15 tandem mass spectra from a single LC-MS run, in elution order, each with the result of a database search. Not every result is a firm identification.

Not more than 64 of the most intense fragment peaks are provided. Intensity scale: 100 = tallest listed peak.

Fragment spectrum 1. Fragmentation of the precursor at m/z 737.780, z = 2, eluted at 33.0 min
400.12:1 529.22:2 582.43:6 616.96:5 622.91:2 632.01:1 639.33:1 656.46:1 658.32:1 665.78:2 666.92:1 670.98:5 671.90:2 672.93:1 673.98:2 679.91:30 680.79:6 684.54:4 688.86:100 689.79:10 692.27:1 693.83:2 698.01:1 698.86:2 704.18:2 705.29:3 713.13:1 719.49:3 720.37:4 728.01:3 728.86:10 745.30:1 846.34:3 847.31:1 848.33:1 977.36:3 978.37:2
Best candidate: SGS[+79.9663]GEMTSEGSHTK [very likely]; alternatively S[+79.9663]GSGEMTSEGSHTK [long shot]
These differ only in where the modification sits.
Elemental formula: C53H88N17O28PS; Share of listed intensity explained: 59%; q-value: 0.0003
Peaks accounted for for the leading candidate: 688.86 p-H3PO4++, 728.86 p-H2O++, 582.43 y11++, 616.96 y12-H3PO4++, 846.34 y8, 977.36 y9, 665.78 y12++, 978.37 y9 M+1, 847.31 y8 M+1, 400.12 b5-H3PO4

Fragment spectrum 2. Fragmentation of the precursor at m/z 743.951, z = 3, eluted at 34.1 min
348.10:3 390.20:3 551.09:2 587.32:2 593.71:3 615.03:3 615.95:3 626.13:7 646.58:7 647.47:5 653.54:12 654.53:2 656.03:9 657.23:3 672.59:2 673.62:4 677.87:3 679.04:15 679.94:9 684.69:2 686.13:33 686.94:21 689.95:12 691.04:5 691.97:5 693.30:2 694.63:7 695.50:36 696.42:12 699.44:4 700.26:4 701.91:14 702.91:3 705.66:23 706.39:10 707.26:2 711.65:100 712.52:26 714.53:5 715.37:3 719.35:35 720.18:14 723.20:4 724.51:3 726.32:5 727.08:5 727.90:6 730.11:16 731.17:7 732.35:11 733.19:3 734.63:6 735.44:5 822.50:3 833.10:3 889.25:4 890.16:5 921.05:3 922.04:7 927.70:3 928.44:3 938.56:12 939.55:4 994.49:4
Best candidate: S[+79.9663]SHC[+57.0215]DSPPRS[+79.9663]QTPQDTNR [long shot]; alternatively S[+79.9663]SHC[+57.0215]DS[+79.9663]PPRSQTPQDTNR [long shot]; alternatively SS[+79.9663]HC[+57.0215]DSPPRS[+79.9663]QTPQDTNR [long shot]; alternatively SS[+79.9663]HC[+57.0215]DS[+79.9663]PPRSQTPQDTNR [long shot]
These differ only in where the modification sits.
Peaks accounted for for the leading candidate: 711.65 p-H3PO4+++, 686.13 b17+++, 730.11 y6 or y12-H2O++, 701.91 b12-H3PO4++, 689.95 y12-H3PO4++, 653.54 b17-H3PO4+++ or y16-H2O+++, 656.03 b6-H3PO4 or y17-H3PO4+++, 390.20 y3, 587.32 b10-H3PO4++

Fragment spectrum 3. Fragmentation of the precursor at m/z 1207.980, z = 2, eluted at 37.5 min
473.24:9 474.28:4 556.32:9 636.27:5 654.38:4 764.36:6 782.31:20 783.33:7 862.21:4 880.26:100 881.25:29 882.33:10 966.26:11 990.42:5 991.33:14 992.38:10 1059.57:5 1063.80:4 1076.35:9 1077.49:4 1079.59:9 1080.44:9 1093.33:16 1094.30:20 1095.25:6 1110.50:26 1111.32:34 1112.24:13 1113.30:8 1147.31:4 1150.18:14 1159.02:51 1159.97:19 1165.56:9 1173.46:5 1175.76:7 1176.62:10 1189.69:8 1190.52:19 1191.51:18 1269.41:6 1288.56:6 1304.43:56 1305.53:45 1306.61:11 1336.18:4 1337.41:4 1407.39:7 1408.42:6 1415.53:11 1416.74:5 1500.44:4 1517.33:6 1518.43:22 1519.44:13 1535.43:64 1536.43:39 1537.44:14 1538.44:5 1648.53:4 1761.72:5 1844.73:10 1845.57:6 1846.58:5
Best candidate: SEM[+15.9949]C[+57.0215]ENSEQPQAQPET[+79.9663]PTQK [very likely]; alternatively SEM[+15.9949]C[+57.0215]ENSEQPQAQPETPT[+79.9663]QK [long shot]
These differ only in where the modification sits.
Elemental formula: C92H148N27O43PS2; Share of listed intensity explained: 74%
Peaks accounted for for the leading candidate: 880.26 y7, 1535.43 b13, 1304.43 y11, 1159.02 p-H3PO4++, 1305.53 y11 M+1, 1536.43 b13 M+1, 1111.32 b9, 881.25 y7 M+1, 1518.43 b13-NH3, 782.31 y7-H3PO4, 1094.30 b9-NH3, 1190.52 y10-NH3 or b10-H2O, 1093.33 b9-H2O, 991.33 y8-NH3, 1519.44 b13-NH3 M+1, 1112.24 b9 M+1, 966.26 b8-NH3, 1415.53 y12-NH3, 1844.73 b16-H3PO4, 992.38 y8-NH3 M+1, 1079.59 y9, 473.24 y4, 556.32 y5-H3PO4, 1407.39 b12, 1408.42 b12 M+1, 1095.25 b9-NH3 M+1, 1845.57 b16-H3PO4 M+1, 1517.33 b13-H2O, 636.27 y5-H2O, 990.42 y8-H2O, 1761.72 b15, 1336.18 b11, 862.21 y7-H2O, 1648.53 y14, 654.38 y5

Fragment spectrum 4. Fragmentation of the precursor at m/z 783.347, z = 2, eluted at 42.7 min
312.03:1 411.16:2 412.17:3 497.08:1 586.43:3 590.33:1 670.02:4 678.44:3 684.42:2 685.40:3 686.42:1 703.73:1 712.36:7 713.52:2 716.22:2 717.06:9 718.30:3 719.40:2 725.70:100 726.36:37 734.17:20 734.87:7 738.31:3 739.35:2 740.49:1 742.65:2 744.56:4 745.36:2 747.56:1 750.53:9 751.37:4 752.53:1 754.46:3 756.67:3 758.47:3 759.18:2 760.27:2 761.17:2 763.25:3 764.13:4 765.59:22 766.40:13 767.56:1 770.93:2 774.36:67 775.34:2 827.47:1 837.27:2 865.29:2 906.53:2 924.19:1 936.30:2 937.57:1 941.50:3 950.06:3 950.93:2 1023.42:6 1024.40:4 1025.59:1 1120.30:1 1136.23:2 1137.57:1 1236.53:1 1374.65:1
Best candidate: QVS[+79.9663]TENDSTLVHR [likely]; alternatively QVST[+79.9663]ENDSTLVHR [long shot]
These differ only in where the modification sits.
Peaks accounted for for the leading candidate: 774.36 p-H2O++, 734.17 p-H3PO4++, 712.36 y6, 670.02 y11++, 586.43 y10++, 411.16 y3, 837.27 b7-NH3, 713.52 y6 M+1

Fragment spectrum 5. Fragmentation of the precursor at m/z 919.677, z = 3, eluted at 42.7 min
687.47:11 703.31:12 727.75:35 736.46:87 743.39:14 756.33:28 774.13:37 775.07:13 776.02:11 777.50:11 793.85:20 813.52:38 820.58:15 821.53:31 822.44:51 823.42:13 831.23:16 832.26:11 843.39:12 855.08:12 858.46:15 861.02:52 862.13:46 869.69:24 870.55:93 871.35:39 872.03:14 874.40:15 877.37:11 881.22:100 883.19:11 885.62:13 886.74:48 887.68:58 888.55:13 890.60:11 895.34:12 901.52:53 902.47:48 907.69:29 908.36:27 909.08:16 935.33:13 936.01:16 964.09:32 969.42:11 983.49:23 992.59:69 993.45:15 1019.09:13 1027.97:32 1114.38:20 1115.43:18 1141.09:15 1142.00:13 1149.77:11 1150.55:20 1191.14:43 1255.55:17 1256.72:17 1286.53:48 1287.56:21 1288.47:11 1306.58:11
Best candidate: GSGAGEDEAGGPEGDPEEEEDS[+79.9663]QAETK [likely]; alternatively GSGAGEDEAGGPEGDPEEEEDSQAET[+79.9663]K [long shot]
These differ only in where the modification sits.
Peaks accounted for for the leading candidate: 736.46 y12++, 992.59 y18++, 822.44 y14++, 1286.53 b15, 1191.14 b24++, 774.13 b9, 1027.97 y19++, 964.09 y17++, 821.53 b18++, 756.33 b9-H2O, 1287.56 b15 M+1, 1114.38 b13, 793.85 y13++, 1255.55 b25++, 831.23 b10, 858.46 y7, 743.39 y6, 935.33 y16++, 775.07 b9 M+1, 703.31 b8, 832.26 b10 M+1

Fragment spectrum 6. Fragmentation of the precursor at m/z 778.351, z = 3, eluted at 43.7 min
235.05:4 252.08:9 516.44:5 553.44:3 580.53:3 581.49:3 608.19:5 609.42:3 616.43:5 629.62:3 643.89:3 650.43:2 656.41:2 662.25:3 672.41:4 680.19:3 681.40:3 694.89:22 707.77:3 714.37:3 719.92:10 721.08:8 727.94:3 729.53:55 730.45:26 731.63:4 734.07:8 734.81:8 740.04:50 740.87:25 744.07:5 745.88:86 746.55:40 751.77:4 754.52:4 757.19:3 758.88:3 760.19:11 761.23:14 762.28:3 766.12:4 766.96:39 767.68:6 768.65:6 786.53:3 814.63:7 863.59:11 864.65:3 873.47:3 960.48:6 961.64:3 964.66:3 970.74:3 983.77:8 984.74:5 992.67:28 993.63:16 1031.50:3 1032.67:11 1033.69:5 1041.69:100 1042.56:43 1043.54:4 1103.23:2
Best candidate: NHPGSDTS[+79.9663]PEAEASSGGGGVALKK [very likely]; alternatively NHPGSDT[+79.9663]SPEAEASSGGGGVALKK [long shot]
These differ only in where the modification sits.
Elemental formula: C92H150N29O40P; Share of listed intensity explained: 47%
Peaks accounted for for the leading candidate: 1041.69 y22++, 745.88 p-H3PO4+++, 729.53 y8 or y16++, 992.67 y22-H3PO4++ or y21++, 694.89 y22+++, 1032.67 y22-H2O++, 863.59 y18++, 252.08 b2, 814.63 y18-H3PO4++, 960.48 y11, 616.43 y14++, 608.19 b6, 516.44 y12++, 672.41 y7, 235.05 b2-NH3, 873.47 y10, 1031.50 y12, 786.53 y9, 961.64 y11 M+1

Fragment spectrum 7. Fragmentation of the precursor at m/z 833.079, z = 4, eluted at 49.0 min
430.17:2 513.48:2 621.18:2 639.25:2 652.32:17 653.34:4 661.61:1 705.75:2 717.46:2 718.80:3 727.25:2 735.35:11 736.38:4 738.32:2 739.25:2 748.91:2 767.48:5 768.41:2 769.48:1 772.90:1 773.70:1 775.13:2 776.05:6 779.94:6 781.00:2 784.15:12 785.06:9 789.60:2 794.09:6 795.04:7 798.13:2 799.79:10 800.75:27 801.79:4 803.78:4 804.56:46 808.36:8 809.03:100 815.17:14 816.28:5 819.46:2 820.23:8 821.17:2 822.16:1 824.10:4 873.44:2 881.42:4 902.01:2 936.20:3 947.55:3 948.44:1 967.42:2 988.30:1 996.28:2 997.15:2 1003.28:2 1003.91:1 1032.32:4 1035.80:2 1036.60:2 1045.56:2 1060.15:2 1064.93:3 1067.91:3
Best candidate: HSSDVLKEES[+79.9663]EDDQNHSDEDNTEVS[+79.9663]PVK [long shot]; alternatively HSSDVLKEES[+79.9663]EDDQNHS[+79.9663]DEDNTEVSPVK [long shot]; alternatively HSSDVLKEESEDDQNHS[+79.9663]DEDNTEVS[+79.9663]PVK [long shot]
These differ only in where the modification sits.
Peaks accounted for for the leading candidate: 809.03 p-H3PO4++++, 652.32 b11-H2O++, 767.48 b7, 718.80 b12++, 947.55 y16++, 727.25 b13-H3PO4++, 738.32 y6, 768.41 b7 M+1

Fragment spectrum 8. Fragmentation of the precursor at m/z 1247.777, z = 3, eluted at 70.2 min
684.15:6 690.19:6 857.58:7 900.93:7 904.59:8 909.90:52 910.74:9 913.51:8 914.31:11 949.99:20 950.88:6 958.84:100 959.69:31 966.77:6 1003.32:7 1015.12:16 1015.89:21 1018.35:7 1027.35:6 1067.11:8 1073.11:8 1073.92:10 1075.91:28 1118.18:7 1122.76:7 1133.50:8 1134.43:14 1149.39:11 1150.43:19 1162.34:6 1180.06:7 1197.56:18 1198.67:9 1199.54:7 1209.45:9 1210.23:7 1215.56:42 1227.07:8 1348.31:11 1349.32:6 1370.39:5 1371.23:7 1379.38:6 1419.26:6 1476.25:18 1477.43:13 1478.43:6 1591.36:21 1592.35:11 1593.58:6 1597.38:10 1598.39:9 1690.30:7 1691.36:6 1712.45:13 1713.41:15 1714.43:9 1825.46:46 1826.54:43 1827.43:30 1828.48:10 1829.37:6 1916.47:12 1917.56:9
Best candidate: FSEM[+15.9949]MDHMGGDEDVDLPEVDGADDDSQDS[+79.9663]DDEK [long shot]; alternatively FSEMMDHM[+15.9949]GGDEDVDLPEVDGADDDSQDS[+79.9663]DDEK [long shot]; alternatively FSEMM[+15.9949]DHMGGDEDVDLPEVDGADDDSQDS[+79.9663]DDEK [long shot]; alternatively FSEMMDHM[+15.9949]GGDEDVDLPEVDGADDDS[+79.9663]QDSDDEK [long shot]
These differ only in where the modification sits.
Peaks accounted for for the leading candidate: 958.84 y17++, 909.90 y17-H3PO4++ or y16++, 1825.46 b16, 1826.54 b16 M+1, 1215.56 p-H3PO4+++, 1075.91 b19++, 1591.36 y14, 1476.25 y13, 1197.56 b22++, 1015.12 y18++, 1713.41 b15 M+1, 1712.45 b15, 1916.47 y17, 1348.31 y11, 1592.35 y14 M+1, 1597.38 b14, 1917.56 y17 M+1, 1598.39 b14 M+1, 1133.50 b20++, 1690.30 y15, 1118.18 y9, 1180.06 y21++, 1122.76 y20++, 1349.32 y11 M+1, 1691.36 y15 M+1, 1419.26 y12, 690.19 y6-H3PO4, 966.77 y18-H3PO4++, 1370.39 b25++

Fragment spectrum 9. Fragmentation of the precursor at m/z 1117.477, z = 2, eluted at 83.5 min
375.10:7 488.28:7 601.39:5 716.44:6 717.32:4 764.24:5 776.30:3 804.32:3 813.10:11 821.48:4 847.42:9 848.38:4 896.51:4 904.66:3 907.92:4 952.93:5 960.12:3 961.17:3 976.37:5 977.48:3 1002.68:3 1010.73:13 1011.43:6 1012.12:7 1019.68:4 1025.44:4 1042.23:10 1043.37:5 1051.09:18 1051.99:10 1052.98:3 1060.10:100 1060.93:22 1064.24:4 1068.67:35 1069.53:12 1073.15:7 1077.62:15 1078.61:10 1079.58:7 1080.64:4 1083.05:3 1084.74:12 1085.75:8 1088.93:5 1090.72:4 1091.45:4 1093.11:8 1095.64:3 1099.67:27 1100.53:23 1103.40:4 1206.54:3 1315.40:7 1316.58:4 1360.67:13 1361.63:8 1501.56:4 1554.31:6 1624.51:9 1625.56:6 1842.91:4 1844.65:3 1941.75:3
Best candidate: QSLNS[+79.9663]PS[+79.9663]PGETEMDLLVTR [near certain]
Elemental formula: C86H146N24O39P2S; Share of listed intensity explained: 32%
Peaks accounted for: 1068.67 p-H3PO4++, 1077.62 y9, 1360.67 y12, 813.10 y14++, 1078.61 y9 M+1, 1624.51 y14, 847.42 y7, 1361.63 y12 M+1, 375.10 y3, 488.28 y4, 1011.43 b9-NH3, 1625.56 y14 M+1, 716.44 y6, 601.39 y5, 976.37 y8, 896.51 y15++, 848.38 y7 M+1, 1501.56 b13-NH3, 961.17 y17-H3PO4++, 1206.54 y10, 776.30 b7-H3PO4, 1941.75 b17-NH3, 977.48 y8 M+1, 904.66 y16-H3PO4++

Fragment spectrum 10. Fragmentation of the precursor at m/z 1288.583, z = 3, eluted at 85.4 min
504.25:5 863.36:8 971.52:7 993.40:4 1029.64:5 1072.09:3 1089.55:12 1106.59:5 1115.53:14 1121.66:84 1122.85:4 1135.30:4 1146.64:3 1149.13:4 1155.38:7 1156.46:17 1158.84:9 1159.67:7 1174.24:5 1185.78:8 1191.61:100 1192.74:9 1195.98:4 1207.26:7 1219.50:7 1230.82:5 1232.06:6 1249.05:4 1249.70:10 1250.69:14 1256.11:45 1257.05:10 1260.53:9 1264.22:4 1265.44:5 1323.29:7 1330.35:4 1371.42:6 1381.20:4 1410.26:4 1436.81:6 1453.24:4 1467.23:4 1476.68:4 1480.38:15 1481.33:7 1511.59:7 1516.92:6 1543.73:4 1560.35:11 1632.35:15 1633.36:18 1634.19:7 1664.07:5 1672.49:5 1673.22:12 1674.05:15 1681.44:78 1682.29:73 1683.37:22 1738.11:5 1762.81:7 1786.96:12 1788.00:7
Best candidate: YEPIPFSASMNESTPTGITDHIAQGPEPNLEES[+79.9663]PK [very likely]
Elemental formula: C165H252N41O62PS; Share of listed intensity explained: 50%; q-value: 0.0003
Peaks accounted for: 1191.61 y33+++, 1121.66 y10-H3PO4 or y31+++, 1681.44 y31++, 1256.11 p-H3PO4+++, 1632.35 y31-H3PO4++, 1480.38 y27++, 1115.53 y31-H2O+++ or y31-NH3+++, 1249.70 y23++, 1158.84 y33-H3PO4+++ or y32+++, 863.36 y15++, 971.52 y17++, 1323.29 b25++, 1230.82 b23++, 1265.44 y24-H3PO4++, 1106.59 y21-H3PO4++, 993.40 y8, 1146.64 y21-H2O++

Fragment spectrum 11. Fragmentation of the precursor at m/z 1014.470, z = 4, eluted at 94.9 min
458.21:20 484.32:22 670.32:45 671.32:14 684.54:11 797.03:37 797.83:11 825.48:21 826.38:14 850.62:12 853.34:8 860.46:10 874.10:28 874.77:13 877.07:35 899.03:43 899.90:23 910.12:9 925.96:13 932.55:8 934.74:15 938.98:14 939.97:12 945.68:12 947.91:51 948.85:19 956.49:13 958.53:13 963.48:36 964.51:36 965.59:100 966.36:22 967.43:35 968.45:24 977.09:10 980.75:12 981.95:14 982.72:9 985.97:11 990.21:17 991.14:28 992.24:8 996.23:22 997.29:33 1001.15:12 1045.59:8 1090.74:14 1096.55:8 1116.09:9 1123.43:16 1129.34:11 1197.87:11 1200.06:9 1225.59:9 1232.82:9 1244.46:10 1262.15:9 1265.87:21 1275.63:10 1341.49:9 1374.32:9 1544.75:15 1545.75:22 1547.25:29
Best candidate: QILPTPSLIPTIEEEDS[+79.9663]DEDC[+57.0215]PQGSQQPSLPDPVSR [toss-up]; alternatively QILPTPSLIPT[+79.9663]IEEEDSDEDC[+57.0215]PQGSQQPSLPDPVSR [long shot]; alternatively QILPT[+79.9663]PSLIPTIEEEDSDEDC[+57.0215]PQGSQQPSLPDPVSR [long shot]; alternatively QILPTPS[+79.9663]LIPTIEEEDSDEDC[+57.0215]PQGSQQPSLPDPVSR [long shot]
These differ only in where the modification sits.
Peaks accounted for for the leading candidate: 670.32 y6, 797.03 y15++, 963.48 b9, 877.07 y16++, 967.43 y9, 968.45 y9 M+1, 484.32 y9++, 458.21 y4, 1544.75 b27++, 671.32 y6 M+1, 850.62 b8, 684.54 y13++, 1197.87 y21++, 1262.15 y22++, 853.34 y8-NH3, 1045.59 b19-H3PO4++

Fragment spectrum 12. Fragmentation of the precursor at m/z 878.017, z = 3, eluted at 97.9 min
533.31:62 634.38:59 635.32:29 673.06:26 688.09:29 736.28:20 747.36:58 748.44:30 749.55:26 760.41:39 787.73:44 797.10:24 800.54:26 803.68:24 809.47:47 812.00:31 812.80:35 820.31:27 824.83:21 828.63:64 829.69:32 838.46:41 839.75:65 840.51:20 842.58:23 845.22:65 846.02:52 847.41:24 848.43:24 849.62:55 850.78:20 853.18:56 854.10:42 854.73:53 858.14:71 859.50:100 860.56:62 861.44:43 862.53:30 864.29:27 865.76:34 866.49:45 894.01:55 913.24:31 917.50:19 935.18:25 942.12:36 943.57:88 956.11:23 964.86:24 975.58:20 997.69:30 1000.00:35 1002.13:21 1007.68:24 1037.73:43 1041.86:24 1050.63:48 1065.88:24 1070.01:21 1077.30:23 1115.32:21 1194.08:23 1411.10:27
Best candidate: YVEDT[+79.9663]DGSS[+79.9663]PEDLM[+15.9949]AVLTGAEEK [long shot]; alternatively YVEDTDGS[+79.9663]S[+79.9663]PEDLM[+15.9949]AVLTGAEEK [long shot]; alternatively Y[+79.9663]VEDTDGSS[+79.9663]PEDLM[+15.9949]AVLTGAEEK [long shot]; alternatively Y[+79.9663]VEDTDGS[+79.9663]SPEDLM[+15.9949]AVLTGAEEK [long shot]
These differ only in where the modification sits.
Peaks accounted for for the leading candidate: 943.57 b16++, 858.14 b14++, 533.31 y5, 634.38 y6, 747.36 y7, 894.01 b15++, 1050.63 b18++, 809.47 b14-H3PO4++, 1000.00 b17++, 748.44 y7 M+1, 635.32 y6 M+1, 688.09 b5, 1065.88 b20-H3PO4++, 1070.01 b19-H2O++, 917.50 y9

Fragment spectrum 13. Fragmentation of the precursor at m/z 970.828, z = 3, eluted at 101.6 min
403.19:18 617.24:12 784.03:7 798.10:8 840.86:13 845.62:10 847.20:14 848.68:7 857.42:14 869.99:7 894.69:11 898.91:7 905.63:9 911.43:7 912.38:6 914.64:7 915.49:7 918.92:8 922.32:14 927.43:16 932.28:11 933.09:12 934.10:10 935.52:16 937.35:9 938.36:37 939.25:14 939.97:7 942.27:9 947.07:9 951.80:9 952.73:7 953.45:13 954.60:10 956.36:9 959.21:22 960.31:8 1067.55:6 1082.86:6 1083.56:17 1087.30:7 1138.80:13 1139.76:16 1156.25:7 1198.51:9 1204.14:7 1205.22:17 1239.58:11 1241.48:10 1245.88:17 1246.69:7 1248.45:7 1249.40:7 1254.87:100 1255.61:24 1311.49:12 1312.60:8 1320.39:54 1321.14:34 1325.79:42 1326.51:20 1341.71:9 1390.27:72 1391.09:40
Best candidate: IPVPSS[+79.9663]PVPIATIDLVQQQTEDVMPR [likely]; alternatively IPVPS[+79.9663]SPVPIATIDLVQQQTEDVMPR [long shot]
These differ only in where the modification sits.
Peaks accounted for for the leading candidate: 1254.87 b23++, 1390.27 y25-H2O++, 1320.39 b24++, 938.36 p-H3PO4+++, 403.19 y3, 1083.56 b20++, 1205.22 b22++, 857.42 b8, 922.32 y16++, 1138.80 b21-H2O++, 840.86 b16++, 617.24 y5, 1239.58 b12, 1341.71 y24-H2O++, 1156.25 b22-H3PO4++, 1067.55 b10

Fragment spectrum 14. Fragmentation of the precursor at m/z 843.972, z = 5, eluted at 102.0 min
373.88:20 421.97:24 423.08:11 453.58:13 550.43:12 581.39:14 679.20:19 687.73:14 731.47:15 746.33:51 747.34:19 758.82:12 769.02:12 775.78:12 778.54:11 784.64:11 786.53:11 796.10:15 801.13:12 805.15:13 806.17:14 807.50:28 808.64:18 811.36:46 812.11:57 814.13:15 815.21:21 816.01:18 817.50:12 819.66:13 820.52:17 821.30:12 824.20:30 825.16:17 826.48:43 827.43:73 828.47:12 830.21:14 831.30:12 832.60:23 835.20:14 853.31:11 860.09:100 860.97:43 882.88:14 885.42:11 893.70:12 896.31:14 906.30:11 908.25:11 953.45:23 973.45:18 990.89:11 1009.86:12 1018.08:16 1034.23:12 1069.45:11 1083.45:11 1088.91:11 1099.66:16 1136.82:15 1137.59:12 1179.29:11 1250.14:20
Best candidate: LIPLLEQPVTEDDS[+79.9663]EEEFFDAPC[+57.0215]SPLEEC[+57.0215]PQVSC[+57.0215]R [toss-up]; alternatively LIPLLEQPVT[+79.9663]EDDSEEEFFDAPC[+57.0215]SPLEEC[+57.0215]PQVSC[+57.0215]R [toss-up]
These differ only in where the modification sits.
Peaks accounted for for the leading candidate: 860.09 y14++, 746.33 y6, 811.36 y13++, 807.50 b7, 421.97 y3, 679.20 b6, 747.34 y6 M+1, 808.64 b7 M+1, 731.47 y12++, 1034.23 b18-H3PO4++, 550.43 b5, 906.30 y7

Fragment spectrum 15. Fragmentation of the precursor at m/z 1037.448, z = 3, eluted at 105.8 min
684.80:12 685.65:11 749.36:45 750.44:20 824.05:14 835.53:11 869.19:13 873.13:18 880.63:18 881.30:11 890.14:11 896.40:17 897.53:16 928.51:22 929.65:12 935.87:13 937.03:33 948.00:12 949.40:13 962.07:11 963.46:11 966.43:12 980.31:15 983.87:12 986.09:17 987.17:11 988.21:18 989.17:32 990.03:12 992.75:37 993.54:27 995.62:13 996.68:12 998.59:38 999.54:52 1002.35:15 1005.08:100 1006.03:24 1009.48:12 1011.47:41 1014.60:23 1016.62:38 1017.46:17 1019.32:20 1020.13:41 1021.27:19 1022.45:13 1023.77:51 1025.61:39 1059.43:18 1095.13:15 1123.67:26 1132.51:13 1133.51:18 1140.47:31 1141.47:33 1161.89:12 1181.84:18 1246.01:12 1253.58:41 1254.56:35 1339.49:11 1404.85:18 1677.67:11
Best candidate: M[+15.9949]KES[+79.9663]ETFSDSS[+79.9663]PIEIIDEFPTFVSAK [long shot]; alternatively M[+15.9949]KESETFS[+79.9663]DSS[+79.9663]PIEIIDEFPTFVSAK [long shot]; alternatively M[+15.9949]KESET[+79.9663]FSDSS[+79.9663]PIEIIDEFPTFVSAK [long shot]; alternatively M[+15.9949]KES[+79.9663]ETFSDS[+79.9663]SPIEIIDEFPTFVSAK [long shot]
These differ only in where the modification sits.
Peaks accounted for for the leading candidate: 1005.08 p-H3PO4+++, 749.36 y7, 1253.58 y11, 1025.61 y9, 1254.56 y11 M+1, 937.03 y16++ or b16-H3PO4++, 989.17 y18-H3PO4++, 1140.47 y10, 1019.32 b8-NH3, 750.44 y7 M+1, 880.63 b15-H3PO4++, 873.13 b14++, 1181.84 b19++, 896.40 y8, 986.09 b16++, 980.31 y17++, 824.05 b14-H3PO4++, 1132.51 b19-H3PO4++, 949.40 b7

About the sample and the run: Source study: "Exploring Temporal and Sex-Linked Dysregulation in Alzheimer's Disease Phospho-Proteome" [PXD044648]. Biological source: Mus musculus. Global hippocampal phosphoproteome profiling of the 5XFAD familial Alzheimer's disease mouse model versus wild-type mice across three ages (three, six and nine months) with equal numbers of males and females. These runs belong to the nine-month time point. Conditions of this sample: material: hippocampus; time: 9 months of age; extract: TiO2-enriched phosphopeptides. Proteins were subjected to digestion with trypsin. Peptides were fragmented with CID and the spectra were recorded on LTQ Orbitrap Elite. Fragments were measured at unit resolution, so match them within 0.5 m/z.